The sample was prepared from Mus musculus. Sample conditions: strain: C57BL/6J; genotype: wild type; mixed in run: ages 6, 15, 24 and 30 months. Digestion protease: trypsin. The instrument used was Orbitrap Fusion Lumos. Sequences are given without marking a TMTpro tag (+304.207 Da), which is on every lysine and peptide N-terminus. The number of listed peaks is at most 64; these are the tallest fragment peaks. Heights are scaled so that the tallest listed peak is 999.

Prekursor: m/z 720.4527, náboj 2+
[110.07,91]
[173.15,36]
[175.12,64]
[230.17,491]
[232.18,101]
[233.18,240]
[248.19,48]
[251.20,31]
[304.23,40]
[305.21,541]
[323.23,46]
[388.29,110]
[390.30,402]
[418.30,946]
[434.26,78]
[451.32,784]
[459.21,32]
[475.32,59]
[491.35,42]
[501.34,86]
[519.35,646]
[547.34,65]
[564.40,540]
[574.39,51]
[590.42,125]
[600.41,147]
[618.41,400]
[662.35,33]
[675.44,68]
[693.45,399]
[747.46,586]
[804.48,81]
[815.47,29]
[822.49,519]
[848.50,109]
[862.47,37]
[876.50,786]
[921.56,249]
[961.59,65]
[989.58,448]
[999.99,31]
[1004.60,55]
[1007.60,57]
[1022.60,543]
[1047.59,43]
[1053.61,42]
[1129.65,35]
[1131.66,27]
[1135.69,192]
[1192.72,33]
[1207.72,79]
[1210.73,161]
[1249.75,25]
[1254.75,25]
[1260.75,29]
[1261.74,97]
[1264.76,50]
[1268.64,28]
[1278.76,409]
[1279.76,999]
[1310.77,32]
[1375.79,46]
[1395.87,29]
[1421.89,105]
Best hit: LTVEELK (very strong)
Elemental formula: C53[13C]14H116N10[15N]4O19; Bond coverage: 6 of 6; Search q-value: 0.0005; Neutral mass: 1438.891 Da; Order not shown by the fragments: none
Ion assignments:
whole tag 305.21
a1 390.30
b1 418.30
y1 451.32
TVEE internal 459.21
a2 491.35
b2-H2O 501.34
b2 519.35
y2 564.40
a3 590.42
b3-H2O 600.41
b3 618.41
y3-H2O 675.44
y3 693.45
b4 747.46
y4-H2O 804.48
y4 822.49
a5 848.50
b5 876.50
y5 921.56
a6 961.59
b6 989.58
y6-H2O 1004.60
y6 1022.60